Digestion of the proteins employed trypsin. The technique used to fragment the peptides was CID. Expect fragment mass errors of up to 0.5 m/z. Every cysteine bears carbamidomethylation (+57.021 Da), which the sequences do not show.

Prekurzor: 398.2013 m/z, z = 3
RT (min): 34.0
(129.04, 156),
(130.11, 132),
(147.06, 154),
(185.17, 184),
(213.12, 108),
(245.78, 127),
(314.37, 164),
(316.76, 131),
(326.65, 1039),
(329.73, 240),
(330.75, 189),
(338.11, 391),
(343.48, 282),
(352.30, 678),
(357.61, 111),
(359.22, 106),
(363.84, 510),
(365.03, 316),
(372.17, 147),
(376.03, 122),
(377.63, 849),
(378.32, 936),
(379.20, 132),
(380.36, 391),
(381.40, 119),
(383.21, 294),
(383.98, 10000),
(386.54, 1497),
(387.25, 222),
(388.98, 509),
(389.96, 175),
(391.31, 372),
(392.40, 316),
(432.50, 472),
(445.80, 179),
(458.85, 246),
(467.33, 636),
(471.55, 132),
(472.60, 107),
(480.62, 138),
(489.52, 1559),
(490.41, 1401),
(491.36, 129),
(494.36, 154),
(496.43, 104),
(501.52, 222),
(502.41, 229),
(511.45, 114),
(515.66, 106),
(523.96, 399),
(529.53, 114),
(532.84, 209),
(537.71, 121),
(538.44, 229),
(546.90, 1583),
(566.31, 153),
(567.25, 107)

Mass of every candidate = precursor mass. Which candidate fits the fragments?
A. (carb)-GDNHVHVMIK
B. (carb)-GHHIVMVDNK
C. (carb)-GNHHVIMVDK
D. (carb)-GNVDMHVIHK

Answer: A
Matching the b and y ions to the spectrum gives 15 for A, 5 for B, 5 for C and 8 for D.

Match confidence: 85%
Annotated peaks:
  326.65 y8+++
  352.30 b6++
  363.84 y6++
  391.31 y3+
  432.50 y7++
  489.52 y8++
  523.96 b9++
  546.90 y9++